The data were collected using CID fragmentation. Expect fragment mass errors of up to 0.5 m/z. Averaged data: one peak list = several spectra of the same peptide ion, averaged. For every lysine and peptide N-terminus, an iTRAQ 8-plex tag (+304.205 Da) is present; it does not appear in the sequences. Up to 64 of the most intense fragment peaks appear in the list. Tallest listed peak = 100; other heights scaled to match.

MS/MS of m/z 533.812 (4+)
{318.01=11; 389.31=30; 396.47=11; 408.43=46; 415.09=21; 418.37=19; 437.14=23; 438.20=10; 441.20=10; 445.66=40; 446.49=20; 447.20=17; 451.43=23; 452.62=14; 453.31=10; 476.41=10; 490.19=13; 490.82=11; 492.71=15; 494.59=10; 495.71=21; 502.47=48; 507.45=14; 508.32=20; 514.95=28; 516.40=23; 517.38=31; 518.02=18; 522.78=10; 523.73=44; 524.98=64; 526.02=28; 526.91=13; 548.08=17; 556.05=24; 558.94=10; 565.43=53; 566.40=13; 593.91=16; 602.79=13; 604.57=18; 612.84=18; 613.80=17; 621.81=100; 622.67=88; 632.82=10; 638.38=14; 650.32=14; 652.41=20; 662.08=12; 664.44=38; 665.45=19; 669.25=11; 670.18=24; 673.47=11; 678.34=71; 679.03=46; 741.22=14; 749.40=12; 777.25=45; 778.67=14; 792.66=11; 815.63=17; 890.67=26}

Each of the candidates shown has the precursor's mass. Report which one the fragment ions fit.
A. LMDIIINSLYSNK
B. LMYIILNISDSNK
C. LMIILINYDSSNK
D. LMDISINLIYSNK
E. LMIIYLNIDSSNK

Pick A, LMDIIINSLYSNK. How many b and y ions does each candidate match? 13 for A, 5 for B, 9 for C, 10 for D and 7 for E.

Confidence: firm, 99%
What each peak is:
451.43 → y1
565.43 → y2
652.41 → y3
815.63 → y4
408.43 → y4^2+
508.32 → y6^2+
621.81 → y8^2+
678.34 → y9^2+
792.66 → y11^2+
418.37 → b1
664.44 → b3
890.67 → b5
502.47 → b6^2+
741.22 → b10^2+
566.40 → y2 M+1
665.45 → b3 M+1